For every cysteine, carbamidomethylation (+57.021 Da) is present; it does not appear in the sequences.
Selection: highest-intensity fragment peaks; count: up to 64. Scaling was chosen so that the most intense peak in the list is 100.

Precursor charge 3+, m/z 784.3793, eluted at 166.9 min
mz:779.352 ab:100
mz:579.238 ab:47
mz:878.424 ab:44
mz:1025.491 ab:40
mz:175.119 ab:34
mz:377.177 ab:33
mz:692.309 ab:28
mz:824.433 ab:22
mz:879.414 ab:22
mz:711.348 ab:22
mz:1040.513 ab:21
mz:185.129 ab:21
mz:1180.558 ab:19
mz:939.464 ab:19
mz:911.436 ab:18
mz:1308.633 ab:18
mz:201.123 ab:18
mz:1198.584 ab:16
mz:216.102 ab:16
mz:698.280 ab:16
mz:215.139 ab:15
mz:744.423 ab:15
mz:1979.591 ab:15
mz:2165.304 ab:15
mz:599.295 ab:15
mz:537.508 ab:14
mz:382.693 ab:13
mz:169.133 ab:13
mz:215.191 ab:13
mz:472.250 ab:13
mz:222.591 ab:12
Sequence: DMITHILDTASQFVSLSDSDR, 99%
Molecular formula: C99H159N27O37S
Precursor error: +2.1 ppm
Bonds covered: 12 of 20
Organism: Cupriavidus metallidurans
Observed mass: 2350.116 Da
Residues whose order the peaks leave open: D1-I6, A10-S11, S17-D18, S19-D20
Matched peaks: y7 779.352, y5 579.238, y8 878.424, y9 1025.491, y1 175.119, y3 377.177, y6 692.309, b7 824.433, b6 711.348, b9 1040.513, b11-H2O 1180.558, b8 939.464, b12-H2O 1308.633, int(SL) 201.123, b11 1198.584, int(IT) 215.139

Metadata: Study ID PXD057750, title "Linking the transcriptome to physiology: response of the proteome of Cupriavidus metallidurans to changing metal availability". The sample material stems from Cupriavidus metallidurans CH34. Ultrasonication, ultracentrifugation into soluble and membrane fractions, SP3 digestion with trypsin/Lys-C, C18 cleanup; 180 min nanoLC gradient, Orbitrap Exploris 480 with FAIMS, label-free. Sample details: medium: Tris-buffered mineral salt medium with sodium gluconate. Proteins were proteolysed with trypsin. These are HCD spectra acquired on Orbitrap Exploris 480.